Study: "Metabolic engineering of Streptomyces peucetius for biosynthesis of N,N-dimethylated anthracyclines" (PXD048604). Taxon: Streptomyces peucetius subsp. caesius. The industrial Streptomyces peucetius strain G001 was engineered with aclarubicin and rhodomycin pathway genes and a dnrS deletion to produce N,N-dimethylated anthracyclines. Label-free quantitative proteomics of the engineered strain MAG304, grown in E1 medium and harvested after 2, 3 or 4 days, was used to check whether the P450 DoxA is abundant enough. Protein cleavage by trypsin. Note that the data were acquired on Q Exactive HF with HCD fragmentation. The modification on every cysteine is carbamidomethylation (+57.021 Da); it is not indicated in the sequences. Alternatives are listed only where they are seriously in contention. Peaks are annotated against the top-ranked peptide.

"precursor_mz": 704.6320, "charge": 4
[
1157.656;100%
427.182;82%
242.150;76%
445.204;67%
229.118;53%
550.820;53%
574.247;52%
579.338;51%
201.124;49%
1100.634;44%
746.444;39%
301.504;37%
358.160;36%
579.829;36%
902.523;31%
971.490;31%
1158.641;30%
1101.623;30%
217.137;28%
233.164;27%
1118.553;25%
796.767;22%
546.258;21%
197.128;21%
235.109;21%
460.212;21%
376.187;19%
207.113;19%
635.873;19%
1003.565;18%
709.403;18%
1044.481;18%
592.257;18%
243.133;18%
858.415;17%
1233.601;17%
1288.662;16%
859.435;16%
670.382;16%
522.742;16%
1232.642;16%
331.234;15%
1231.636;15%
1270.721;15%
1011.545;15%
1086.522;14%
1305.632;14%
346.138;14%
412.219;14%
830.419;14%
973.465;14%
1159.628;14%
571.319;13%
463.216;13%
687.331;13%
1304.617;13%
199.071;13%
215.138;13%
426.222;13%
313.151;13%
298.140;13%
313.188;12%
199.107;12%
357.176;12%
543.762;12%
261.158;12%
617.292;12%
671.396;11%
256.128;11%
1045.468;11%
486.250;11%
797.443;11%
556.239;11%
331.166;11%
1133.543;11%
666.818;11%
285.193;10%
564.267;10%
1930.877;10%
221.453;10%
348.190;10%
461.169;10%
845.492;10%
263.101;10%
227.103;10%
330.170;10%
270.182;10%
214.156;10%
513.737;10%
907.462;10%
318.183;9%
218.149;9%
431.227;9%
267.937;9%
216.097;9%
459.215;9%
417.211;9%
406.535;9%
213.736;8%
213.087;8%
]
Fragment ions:
218.149 y2+
331.234 y3+
746.444 y7+
902.523 y9+
1003.565 y10+
1100.634 y11+
550.820 y11++
1157.656 y12+
579.338 y12++
1270.721 y13+
635.873 y13++
709.403 y14++
796.767 y23+++
242.150 b3+
313.188 b4+
201.124 y2-NH3+
214.156 a3+
285.193 a4+
256.128 int(PTG)
313.151 int(GPTG)
318.183 int(FLG)
348.190 int(SFL)
357.176 int(GIAD)
412.219 int(PTGVG)
Matches:
* AGIADPDRPTGSFLFLGPTGVGKTELAK: 0.90
Modified residues: none
Monoisotopic mass: 2814.4916 Da
Mass error: +2.6 ppm
Share of listed intensity explained: 33%
Cleavages seen: 12 of 27
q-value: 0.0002
Residues whose order the peaks leave open: A1-I3, P6-L14, G20-V21, G22-E25, A27-K28